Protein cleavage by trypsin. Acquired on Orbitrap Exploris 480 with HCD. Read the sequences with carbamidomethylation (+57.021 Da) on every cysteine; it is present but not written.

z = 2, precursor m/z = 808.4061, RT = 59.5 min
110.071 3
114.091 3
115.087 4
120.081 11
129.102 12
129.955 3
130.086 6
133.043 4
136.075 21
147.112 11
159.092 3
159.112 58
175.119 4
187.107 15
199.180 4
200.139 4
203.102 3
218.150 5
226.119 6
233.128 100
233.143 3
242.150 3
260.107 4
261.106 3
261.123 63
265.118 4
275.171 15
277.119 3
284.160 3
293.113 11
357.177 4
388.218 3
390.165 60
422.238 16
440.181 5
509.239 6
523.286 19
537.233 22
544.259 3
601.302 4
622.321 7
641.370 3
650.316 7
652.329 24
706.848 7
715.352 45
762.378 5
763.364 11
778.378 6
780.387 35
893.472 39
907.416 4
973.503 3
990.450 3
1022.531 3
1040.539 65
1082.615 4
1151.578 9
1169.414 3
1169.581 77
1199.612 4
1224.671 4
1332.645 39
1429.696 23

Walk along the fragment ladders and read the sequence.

Since the precursor at m/z 808.4061 has charge 2+, its neutral mass is 1614.798 Da.

The y series is read from the C-terminus and starts from water plus a proton (19.018):
y1 147.112: +128.094 = K
y2 218.150: +71.038 = A
y3 275.171: +57.021 = G
y4 422.238: +147.067 = F
y5 523.286: +101.048 = T
y6 652.329: +129.043 = E
y7 780.387: +128.058 = Q
y8 893.472: +113.085 = L/I
y9 1040.539: +147.067 = F
y10 1169.581: +129.042 = E
y11 1332.645: +163.064 = Y
y12 1429.696: +97.051 = P
Mass difference, last y ion to MH+: 186.11 = a mass that would fit S + V

b ladder from the N-terminus, baseline proton = 1.007:
b2 187.107: +186.100 = a mass that would fit S + V
b3 284.160: +97.053 = P

Result: [186.100]PYEFLQETFGAK, incomplete where a mass is shown. Leu and Ile weigh the same, so both are written L.

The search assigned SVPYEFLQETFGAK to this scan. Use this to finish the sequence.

The gap of 186.100 is SV, calculated 186.100.
Calculated mass 1614.793 Da; observed 1614.798 Da.

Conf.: 0.99
Identified fragments: immonium F = 120.081, y_1-18 = 129.102, y_1-17 = 130.086, immonium Y = 136.075, y_1 = 147.112, a_2 = 159.112, b_2 = 187.107, y_2-18 = 200.139, y_2 = 218.150, int(PY-28) = 233.128, int(LQ) = 242.150, int(PY) = 261.123, int(YE-28) = 265.118, y_3 = 275.171, int(EF) = 277.119, b_3 = 284.160, int(YE) = 293.113, int(PYE) = 390.165, y_4 = 422.238, int(YEF) = 440.181, y_5 = 523.286, int(PYEF) = 537.233, int(PYEFL) = 650.316, y_6 = 652.329, y_12(2+) = 715.352, y_7-18 = 762.378, y_7-17 = 763.364, int(PYEFLQ) = 778.378, y_7 = 780.387, y_8 = 893.472, y_9-18 = 1022.531, y_9 = 1040.539, y_10-18 = 1151.578, y_10 = 1169.581, y_11 = 1332.645, y_12 = 1429.696